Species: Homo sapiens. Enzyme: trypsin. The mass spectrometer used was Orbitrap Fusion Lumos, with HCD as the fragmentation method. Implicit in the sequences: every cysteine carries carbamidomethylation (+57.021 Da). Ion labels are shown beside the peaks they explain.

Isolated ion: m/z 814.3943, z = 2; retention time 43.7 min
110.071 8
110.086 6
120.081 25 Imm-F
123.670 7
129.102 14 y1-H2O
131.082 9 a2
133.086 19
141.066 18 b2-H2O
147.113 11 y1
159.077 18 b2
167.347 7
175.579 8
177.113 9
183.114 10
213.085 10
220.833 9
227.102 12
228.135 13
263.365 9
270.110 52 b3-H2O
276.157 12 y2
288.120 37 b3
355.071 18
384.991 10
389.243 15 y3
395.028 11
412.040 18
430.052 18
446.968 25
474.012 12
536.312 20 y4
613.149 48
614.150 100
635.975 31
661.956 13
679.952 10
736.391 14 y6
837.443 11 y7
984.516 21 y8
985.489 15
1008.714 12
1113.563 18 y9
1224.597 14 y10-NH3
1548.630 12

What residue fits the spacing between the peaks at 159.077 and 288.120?
Between the peaks lies a gap of 129.043, matching glutamate (E), for which the residue mass is 129.043.

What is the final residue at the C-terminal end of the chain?
Lysine, K.

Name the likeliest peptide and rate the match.
#1 ASEVQEFTAEFLEK (confidence 0.99)

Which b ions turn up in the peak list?
b2 and b3.

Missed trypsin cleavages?
Missed cleavages: none.

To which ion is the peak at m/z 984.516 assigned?
The ion y8 accounts for m/z 984.516: the last 8 residues (FTAEFLEK), charge 1+.

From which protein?
SHC SH2 domain-binding protein 1 (SHCBP1, Q8NEM2), residues 95 to 108.